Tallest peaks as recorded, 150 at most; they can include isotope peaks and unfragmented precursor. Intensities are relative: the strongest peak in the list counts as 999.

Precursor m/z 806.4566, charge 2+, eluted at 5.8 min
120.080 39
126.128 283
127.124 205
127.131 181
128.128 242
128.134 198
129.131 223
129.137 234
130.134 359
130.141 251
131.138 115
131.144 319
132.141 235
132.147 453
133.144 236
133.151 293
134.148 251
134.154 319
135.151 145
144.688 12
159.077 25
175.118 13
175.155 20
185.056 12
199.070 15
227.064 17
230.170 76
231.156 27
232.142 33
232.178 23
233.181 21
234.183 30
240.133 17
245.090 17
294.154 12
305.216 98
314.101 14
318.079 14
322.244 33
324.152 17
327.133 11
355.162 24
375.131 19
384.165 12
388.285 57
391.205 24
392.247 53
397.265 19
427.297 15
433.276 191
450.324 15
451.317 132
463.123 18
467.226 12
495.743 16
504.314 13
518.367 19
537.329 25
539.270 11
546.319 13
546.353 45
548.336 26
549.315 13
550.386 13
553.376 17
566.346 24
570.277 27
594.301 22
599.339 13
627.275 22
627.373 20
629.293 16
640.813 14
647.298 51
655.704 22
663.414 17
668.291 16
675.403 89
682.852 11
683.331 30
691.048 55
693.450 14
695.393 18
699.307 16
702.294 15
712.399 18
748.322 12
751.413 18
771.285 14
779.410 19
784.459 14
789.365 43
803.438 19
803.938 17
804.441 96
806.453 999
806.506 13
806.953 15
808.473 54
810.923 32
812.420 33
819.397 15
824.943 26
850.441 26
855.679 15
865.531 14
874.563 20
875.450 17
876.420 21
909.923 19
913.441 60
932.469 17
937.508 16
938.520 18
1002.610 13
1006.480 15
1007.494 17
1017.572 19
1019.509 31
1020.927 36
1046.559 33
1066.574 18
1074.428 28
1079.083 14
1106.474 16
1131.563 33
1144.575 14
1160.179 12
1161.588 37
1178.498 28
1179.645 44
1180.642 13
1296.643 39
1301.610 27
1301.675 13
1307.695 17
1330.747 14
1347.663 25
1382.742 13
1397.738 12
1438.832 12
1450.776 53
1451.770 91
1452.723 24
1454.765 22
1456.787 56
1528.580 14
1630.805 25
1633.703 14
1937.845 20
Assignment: (+304.21)-QLQ(+0.98)ELEDK(+304.21) (prob. 99%)
Modifications: a TMTpro tag on the N-terminus, deamidation on Q3 and a TMTpro tag on K8
Chemical formula: C58[13C]14H120N12[15N]4O24
Calculated monoisotopic mass: 1610.9012 Da
Cleavages seen: 7 of 7
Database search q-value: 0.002
Source protein: Neurofilament light polypeptide (NEFL, P07196)
Protein positions: 332-339
Order not shown by the fragments: none
Interpreted peaks: {"451.317": "y1", "566.346": "y2", "695.393": "y3", "808.473": "y4", "937.508": "y5", "1066.574": "y6", "1179.645": "y7", "433.276": "b1", "546.353": "b2", "675.403": "b3", "804.441": "b4", "1046.559": "b6", "1161.588": "b7", "548.336": "y2-H2O", "549.315": "y2-NH3", "1144.575": "b7-NH3", "518.367": "a2", "806.453": "p++", "305.216": "intact tag", "126.128": "tag reporter", "127.124": "tag reporter", "127.131": "tag reporter", "128.128": "tag reporter", "128.134": "tag reporter", "129.131": "tag reporter", "129.137": "tag reporter", "130.134": "tag reporter", "130.141": "tag reporter", "131.138": "tag reporter", "131.144": "tag reporter", "132.141": "tag reporter", "132.147": "tag reporter", "133.144": "tag reporter", "133.151": "tag reporter", "134.148": "tag reporter", "134.154": "tag reporter", "135.151": "tag reporter", "806.953": "p++ M+1", "1180.642": "y7 M+1"}

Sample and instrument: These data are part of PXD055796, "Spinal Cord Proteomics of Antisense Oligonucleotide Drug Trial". The sample originates from Homo sapiens. Recorded for this sample: run type: fraction series; material: spinal cord tissue; extract: high-pH reversed-phase peptide fraction; fraction: 49. Enzyme: trypsin. Instrument and fragmentation method: Orbitrap Astral, HCD.